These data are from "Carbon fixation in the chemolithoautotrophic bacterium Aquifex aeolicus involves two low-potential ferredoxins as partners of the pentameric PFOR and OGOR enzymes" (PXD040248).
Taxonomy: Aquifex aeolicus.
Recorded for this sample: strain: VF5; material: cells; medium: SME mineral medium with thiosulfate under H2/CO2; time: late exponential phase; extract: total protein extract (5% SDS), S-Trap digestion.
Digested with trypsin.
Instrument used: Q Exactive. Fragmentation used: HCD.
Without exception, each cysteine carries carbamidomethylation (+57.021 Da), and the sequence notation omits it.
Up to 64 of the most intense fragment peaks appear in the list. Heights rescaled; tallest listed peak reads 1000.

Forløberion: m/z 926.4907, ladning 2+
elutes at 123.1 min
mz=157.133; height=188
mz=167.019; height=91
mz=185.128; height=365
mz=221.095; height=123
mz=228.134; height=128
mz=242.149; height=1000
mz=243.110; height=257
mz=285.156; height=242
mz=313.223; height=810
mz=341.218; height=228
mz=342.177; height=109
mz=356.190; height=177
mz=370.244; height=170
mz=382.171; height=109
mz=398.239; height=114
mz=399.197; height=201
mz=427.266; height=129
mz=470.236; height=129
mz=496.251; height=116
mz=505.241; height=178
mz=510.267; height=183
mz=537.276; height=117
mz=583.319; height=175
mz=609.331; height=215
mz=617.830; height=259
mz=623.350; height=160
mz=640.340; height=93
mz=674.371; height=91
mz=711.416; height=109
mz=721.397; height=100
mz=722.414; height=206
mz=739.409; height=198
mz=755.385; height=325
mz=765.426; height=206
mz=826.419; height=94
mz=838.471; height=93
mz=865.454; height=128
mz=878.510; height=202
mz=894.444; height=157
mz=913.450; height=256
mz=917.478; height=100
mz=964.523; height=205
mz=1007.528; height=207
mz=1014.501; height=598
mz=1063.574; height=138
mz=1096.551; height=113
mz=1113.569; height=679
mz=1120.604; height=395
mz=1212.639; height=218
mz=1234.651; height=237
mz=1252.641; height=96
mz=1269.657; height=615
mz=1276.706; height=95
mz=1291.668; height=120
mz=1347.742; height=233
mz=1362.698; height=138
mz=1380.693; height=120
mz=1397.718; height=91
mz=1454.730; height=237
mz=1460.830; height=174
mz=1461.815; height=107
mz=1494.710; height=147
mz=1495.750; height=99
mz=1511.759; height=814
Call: IAGVGGQGVVTSAHIIGNAM (confidence 99%)
Elemental formula: C79H134N24O25S
Calculated monoisotopic mass: 1850.9673 Da
Bonds covered: 16 of 19
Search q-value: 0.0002
Source protein: Ferredoxin oxidoreductase gamma subunit (forG2, O67231)
Species: Aquifex aeolicus
Neutral mass: 1850.967 Da
Cleavage: one end was not made by the enzyme
Residues whose order the peaks leave open: I1-A2, G17-N18, A19-M20
Ion assignments:
m/z 242.149: b3+
m/z 1511.759: y16+
m/z 313.223: a4+
m/z 1113.569: y11+
m/z 1269.657: y13+
m/z 1014.501: y10+
m/z 185.128: b2+
m/z 755.385: y7+
m/z 617.830: b14++
m/z 243.110: internal GGQ
m/z 913.450: y9+
m/z 285.156: internal QGV
m/z 1234.651: b14+
m/z 1454.730: y15+
m/z 1347.742: b15+
m/z 341.218: b4+
m/z 1212.639: y12+
m/z 739.409: b9+
m/z 157.133: a2+
m/z 505.241: y5+
m/z 356.190: internal IGNA
m/z 583.319: b7+
m/z 1460.830: b16+
m/z 370.244: a5+
m/z 228.134: internal AGV
m/z 221.095: y2+
m/z 1380.693: y14-NH3+
m/z 398.239: b5+
m/z 1096.551: y11-NH3+
m/z 711.416: a9+
m/z 342.177: internal VGGQ
m/z 917.478: precursor-H2O++
m/z 721.397: b9-H2O+
m/z 1252.641: y13-NH3+
m/z 826.419: y8+
m/z 640.340: b8+
m/z 838.471: b10+
m/z 1397.718: y14+
m/z 674.371: b15++